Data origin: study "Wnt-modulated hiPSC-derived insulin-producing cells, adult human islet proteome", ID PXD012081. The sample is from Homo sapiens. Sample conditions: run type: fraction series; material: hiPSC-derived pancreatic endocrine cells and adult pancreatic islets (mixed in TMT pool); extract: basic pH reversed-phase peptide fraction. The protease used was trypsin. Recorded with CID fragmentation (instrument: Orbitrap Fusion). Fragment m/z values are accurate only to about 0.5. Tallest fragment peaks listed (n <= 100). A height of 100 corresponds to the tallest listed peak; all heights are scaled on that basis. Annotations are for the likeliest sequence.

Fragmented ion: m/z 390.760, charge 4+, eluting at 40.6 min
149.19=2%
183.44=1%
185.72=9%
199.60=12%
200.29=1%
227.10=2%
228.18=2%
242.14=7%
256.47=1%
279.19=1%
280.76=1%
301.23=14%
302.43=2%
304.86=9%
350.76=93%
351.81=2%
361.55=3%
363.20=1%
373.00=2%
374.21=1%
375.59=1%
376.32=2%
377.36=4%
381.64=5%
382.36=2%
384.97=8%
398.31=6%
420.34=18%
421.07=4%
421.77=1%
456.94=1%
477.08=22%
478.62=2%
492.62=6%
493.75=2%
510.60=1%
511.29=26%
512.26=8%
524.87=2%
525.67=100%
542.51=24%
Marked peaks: 420.34 = y5^2, 477.08 = y6^2, 525.67 = y7^2, 350.76 = y7^3, 301.23 = b1, 398.31 = b2, 199.60 = b2^2, 511.29 = b3, 304.86 = b4^2, 361.55 = b5^2, 512.26 = b3+i
Peptide candidates: {"[+229.1629]-APLPLGHIK[+229.1629]R": 0.98}
Intensity explained: 75%; Backbone bonds with an ion: 5 of 9; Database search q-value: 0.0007; Protein's organism: Homo sapiens; Order taken from the database: G6-R10